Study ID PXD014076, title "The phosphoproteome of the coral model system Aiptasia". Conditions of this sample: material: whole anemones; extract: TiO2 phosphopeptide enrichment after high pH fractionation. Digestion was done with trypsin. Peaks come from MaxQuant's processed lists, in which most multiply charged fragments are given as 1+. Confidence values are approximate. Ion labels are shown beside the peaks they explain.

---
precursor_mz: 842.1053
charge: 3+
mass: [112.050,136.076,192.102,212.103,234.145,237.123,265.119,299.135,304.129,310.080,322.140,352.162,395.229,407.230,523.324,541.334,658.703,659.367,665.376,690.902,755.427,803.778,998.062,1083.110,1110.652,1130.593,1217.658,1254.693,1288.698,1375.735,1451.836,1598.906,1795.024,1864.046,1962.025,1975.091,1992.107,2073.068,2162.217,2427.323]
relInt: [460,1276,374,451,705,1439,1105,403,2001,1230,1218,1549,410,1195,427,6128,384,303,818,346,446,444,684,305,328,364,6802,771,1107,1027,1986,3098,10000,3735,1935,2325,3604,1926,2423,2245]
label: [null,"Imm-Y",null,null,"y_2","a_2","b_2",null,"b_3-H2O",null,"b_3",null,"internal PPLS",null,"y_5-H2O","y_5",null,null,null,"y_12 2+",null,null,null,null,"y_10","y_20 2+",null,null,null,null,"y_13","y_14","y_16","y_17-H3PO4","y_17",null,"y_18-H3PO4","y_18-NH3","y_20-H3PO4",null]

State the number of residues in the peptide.
22 residues long.

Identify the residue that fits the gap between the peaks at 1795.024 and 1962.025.
Taking the difference yields 167.001, in agreement with serine (S) with phosphorylation, residue mass 166.998.

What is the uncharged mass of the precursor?
That works out to 2523.294 Da: (m/z − 1.00728) × 3.

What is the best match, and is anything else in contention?
YTGLQS[Phospho]PVFANRPPLYVPPLSK, probability 0.99

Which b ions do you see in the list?
b2 and b3.

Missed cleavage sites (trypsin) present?
No missed cleavages.

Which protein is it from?
Uncharacterized protein (A0A913WTT2), residues 461 to 482 (not unique: other genes encoding it, 5).

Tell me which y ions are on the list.
y2, y5, y10, y12, y13, y14, y16, y17 and y20.